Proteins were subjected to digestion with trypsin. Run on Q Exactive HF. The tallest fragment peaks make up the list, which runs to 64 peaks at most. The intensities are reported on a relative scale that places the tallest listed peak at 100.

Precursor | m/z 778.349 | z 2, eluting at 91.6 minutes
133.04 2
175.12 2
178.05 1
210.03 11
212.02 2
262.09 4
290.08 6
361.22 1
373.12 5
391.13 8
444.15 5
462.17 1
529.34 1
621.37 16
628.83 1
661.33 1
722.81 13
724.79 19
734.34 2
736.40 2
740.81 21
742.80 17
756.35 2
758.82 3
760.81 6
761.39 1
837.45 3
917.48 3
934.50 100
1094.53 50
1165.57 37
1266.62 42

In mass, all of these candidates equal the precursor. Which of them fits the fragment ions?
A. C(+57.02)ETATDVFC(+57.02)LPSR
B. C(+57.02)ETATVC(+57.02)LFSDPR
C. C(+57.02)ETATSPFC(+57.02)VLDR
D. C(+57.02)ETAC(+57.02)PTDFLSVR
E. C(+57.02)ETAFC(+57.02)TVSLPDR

D
How many b and y ions match? 7 for A, 7 for B, 7 for C, 12 for D and 7 for E.

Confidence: near certain, 99%
What each peak is: y(1) = 175.12, y(3) = 361.22, y(5) = 621.37, y(6) = 736.40, y(7) = 837.45, y(8) = 934.50, y(9) = 1094.53, y(10) = 1165.57, y(11) = 1266.62, b(2) = 290.08, b(3) = 391.13, b(4) = 462.17, y(8)-NH3 = 917.48, b(3)-H2O = 373.12, b(4)-H2O = 444.15, a(1) = 133.04, a(2) = 262.09